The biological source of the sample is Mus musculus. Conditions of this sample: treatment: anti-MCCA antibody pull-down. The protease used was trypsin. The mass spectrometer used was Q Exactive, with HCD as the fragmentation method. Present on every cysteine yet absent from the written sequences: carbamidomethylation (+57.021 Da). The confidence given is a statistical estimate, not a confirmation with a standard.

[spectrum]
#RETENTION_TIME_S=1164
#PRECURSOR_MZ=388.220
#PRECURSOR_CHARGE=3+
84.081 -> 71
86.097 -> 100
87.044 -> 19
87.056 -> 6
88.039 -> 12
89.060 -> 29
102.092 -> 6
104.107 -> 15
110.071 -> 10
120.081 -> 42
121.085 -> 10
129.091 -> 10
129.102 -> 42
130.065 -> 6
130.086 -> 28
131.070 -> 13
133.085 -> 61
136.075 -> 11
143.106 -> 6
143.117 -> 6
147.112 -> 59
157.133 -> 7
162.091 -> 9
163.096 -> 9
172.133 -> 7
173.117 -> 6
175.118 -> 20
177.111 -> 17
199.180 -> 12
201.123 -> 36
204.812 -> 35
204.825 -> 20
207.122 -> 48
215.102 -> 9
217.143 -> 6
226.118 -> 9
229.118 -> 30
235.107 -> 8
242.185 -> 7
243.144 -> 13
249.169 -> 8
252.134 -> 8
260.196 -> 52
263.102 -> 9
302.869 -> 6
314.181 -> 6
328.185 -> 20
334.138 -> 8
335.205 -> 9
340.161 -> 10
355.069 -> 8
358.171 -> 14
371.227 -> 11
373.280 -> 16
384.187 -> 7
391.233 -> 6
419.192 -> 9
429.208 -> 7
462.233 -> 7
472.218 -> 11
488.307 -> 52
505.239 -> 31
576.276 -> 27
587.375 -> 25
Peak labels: 86.10 [imm(L/I)], 84.08 [imm(K-NH3)], 147.11 [y1], 260.20 [y2], 488.31 [y4], 129.10 [y1-H2O], 120.08 [imm(F)], 505.24 [b4], 130.09 [y1-NH3], 576.28 [b5], 587.38 [y5], 328.19 [internal VDI], 373.28 [y3], 358.17 [b3], 243.14 [b2], 88.04 [imm(D)], 121.09 [imm(F) M+1], 340.16 [b3-H2O], 226.12 [b2-NH3], 334.14 [internal DFA], 242.19 [y2-H2O], 462.23 [internal KDFA], 87.06 [a1]
Candidates:
#1 NKDFAVDIIK (secure)
Modifications: none
Molecular formula: C53H87N13O16
Theoretical neutral mass: 1161.6394 Da
Share of listed intensity explained: 53%
Bonds covered: 8 of 9
Protein match: Inorganic pyrophosphatase (Ppa1, Q9D819)